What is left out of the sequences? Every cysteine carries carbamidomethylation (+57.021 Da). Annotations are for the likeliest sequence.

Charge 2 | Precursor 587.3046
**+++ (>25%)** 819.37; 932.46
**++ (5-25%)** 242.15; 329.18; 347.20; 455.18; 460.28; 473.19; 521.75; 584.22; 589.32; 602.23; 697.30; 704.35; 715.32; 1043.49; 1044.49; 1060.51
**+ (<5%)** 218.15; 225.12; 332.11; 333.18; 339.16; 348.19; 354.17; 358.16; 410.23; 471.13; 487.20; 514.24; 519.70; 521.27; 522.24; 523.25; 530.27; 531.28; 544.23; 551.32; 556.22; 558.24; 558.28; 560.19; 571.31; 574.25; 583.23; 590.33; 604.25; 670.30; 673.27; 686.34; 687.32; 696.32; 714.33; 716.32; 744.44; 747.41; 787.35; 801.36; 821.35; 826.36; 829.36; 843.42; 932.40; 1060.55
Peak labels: nothing assigned
Plausible peptides: not identified

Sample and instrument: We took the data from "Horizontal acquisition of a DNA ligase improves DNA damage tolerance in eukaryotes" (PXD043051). Origin (species): Adineta vaga. The sample: material: whole animal soluble protein extract. Enzyme: trypsin. Acquisition instrument: timsTOF Pro.